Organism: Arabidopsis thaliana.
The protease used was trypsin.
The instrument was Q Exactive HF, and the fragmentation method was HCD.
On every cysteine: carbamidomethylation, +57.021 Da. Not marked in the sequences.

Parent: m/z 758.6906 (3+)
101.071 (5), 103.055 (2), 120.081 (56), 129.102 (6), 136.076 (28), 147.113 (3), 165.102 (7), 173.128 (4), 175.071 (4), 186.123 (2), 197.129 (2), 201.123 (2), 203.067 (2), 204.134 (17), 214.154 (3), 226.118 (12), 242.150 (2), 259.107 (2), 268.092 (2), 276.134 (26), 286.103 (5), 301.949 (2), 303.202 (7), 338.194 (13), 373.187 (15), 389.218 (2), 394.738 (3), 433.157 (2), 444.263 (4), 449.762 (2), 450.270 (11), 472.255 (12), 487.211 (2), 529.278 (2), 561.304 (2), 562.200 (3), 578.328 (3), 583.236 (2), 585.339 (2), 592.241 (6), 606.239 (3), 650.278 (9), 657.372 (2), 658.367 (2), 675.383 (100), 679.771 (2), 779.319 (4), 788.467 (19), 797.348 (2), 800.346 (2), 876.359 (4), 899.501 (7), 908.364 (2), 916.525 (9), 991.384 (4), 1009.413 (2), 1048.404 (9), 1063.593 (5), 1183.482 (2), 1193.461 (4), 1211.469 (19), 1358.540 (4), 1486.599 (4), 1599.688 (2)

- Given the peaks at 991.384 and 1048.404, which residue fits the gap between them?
  Observed 57.020, residue mass 57.021, matched to glycine (G).

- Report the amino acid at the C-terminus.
  K, that is, lysine.

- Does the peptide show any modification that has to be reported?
  No.

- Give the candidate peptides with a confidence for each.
  DSTEEKGEDGYFQIPQFVGK - 0.99

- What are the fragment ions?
  y6 = 675.383 | imm. F = 120.081 | imm. Y = 136.076 | internal FQ = 276.134 | y7 = 788.467 | b11 = 1211.469 | y2 = 204.134 | internal PQF = 373.187 | y6²⁺ = 338.194 | internal PQ = 226.118 | internal PQFV = 472.255 | y4 = 450.270 | b10 = 1048.404 | y8 = 916.525 | y8-NH3 = 899.501 | y3 = 303.202 | y1-H2O = 129.102 | y9 = 1063.593 | b3-H2O = 286.103 | imm. Q = 101.071 | b11-H2O = 1193.461 | b13 = 1486.599 | b12 = 1358.540 | b9 = 991.384 | b8 = 876.359 | a2 = 175.071 | internal QI-CO = 214.154 | b5 = 562.200 | b11²⁺ = 606.239 | y7²⁺ = 394.738 | y5 = 578.328 | y1 = 147.113 | a11 = 1183.482 | b2 = 203.067 | y2-H2O = 186.123 | internal PQFVG = 529.278 | b14 = 1599.688 | internal FQI = 389.218 | b14²⁺ = 800.346 | y5-NH3 = 561.304 | b12²⁺ = 679.771 | internal QI = 242.150 | b4 = 433.157

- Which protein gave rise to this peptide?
  Exocyst complex component EXO70C2 (EXO70C2, Q9FFX6), residues 100 to 119 (not unique: other genes encoding it, 1).